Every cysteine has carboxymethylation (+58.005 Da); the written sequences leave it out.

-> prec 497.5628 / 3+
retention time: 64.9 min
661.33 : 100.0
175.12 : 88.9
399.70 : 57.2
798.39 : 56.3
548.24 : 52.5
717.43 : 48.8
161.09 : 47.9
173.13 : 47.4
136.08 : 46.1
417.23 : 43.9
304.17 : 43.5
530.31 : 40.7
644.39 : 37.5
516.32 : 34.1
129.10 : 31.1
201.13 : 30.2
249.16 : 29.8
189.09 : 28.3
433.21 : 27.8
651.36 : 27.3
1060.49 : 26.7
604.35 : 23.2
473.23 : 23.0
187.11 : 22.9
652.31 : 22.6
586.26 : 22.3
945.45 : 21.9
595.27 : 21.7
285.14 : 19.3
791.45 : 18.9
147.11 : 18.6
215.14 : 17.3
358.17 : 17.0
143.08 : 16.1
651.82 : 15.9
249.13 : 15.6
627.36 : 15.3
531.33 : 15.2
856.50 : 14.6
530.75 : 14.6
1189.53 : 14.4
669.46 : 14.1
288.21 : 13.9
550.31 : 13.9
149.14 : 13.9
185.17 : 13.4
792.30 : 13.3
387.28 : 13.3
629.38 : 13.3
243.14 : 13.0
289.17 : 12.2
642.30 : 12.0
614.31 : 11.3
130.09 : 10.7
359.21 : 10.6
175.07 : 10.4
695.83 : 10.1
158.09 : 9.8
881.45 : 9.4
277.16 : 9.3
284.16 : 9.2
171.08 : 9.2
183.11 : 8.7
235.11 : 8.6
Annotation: 175.12 -> y_1; 304.17 -> y_2; 433.21 -> y_3; 548.24 -> y_4; 661.33 -> y_5; 798.39 -> y_6; 399.70 -> y_6++; 945.45 -> y_7; 473.23 -> y_7++; 1060.49 -> y_8; 530.75 -> y_8++; 1189.53 -> y_9; 595.27 -> y_9++; 651.82 -> y_10++; 189.09 -> b_2; 158.09 -> y_1-NH3; 586.26 -> y_9-H2O++; 171.08 -> b_2-H2O; 284.16 -> b_3-H2O; 161.09 -> a_2; 173.13 -> internal SL-CO; 183.11 -> internal SL-H2O; 201.13 -> internal SL; 215.14 -> internal LE-CO; 243.14 -> internal LE; 285.14 -> internal FH; 358.17 -> internal LED; 652.31 -> y_10++ isotope
Likeliest peptide: TSLEDFHLDEER
Match confidence: confident
Could also be: none
Modified residues: none | Molecular formula: C63H95N17O25 | Calculated mass: 1489.6685 Da | Error: -1.3 ppm | Matched intensity: 55% | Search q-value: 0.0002 | Measured neutral mass: 1489.667 Da | Residues whose order the peaks leave open: T1-S2

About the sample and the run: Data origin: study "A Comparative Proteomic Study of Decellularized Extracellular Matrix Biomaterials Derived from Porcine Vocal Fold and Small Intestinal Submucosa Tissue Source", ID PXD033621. The sample analysed here came from Sus scrofa. Experimental condition: material: small intestinal submucosa; treatment: decellularized (commercial). Protease for the digest: trypsin. Instrument: Orbitrap Fusion.